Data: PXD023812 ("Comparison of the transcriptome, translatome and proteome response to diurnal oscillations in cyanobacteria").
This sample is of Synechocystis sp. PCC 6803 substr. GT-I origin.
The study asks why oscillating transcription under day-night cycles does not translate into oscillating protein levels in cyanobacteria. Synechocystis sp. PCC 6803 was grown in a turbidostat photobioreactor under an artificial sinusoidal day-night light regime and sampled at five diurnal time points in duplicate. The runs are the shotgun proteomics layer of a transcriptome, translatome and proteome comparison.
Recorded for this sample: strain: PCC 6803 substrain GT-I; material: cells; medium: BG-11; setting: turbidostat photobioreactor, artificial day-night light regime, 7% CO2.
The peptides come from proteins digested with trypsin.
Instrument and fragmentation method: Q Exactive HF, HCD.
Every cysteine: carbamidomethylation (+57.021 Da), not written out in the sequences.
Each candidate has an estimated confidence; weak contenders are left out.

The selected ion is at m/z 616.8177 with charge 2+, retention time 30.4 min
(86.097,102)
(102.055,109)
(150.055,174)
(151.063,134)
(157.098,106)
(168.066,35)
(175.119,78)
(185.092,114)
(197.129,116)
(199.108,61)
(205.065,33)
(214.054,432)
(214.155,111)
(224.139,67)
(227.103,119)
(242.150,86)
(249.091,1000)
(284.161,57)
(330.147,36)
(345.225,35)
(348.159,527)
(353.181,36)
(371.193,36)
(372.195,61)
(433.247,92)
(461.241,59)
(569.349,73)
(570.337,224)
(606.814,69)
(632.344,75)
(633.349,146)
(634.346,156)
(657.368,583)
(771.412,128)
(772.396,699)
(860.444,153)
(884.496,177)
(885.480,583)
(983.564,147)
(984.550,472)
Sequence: TM(ox)VIN(deam)SPQGLR - firm, 99%
Modifications: oxidation on M2 and deamidation on N5
Theoretical neutral mass: 1231.6231 Da
Mass error: -1.8 ppm
Bond coverage: 7 of 10
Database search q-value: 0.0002
From protein: Glutathione synthetase (gshB, P73493)
Location: 118-128
Measured neutral mass: 1231.621 Da
Order not shown by the fragments: T1-M2, P7-Q8, G9-L10
Labelled peaks:
| m/z | ion |
|---|---|
| 175.119 | y1 |
| 345.225 | y3 |
| 570.337 | y5 |
| 657.368 | y6 |
| 772.396 | y7 |
| 885.480 | y8 |
| 984.550 | y9 |
| 249.091 | b2 |
| 348.159 | b3 |
| 461.241 | b4 |
| 185.092 | b2-64 |
| 284.161 | b3-64 |
| 330.147 | b3-18 |
| 433.247 | a4 |
| 86.097 | immonium L/I |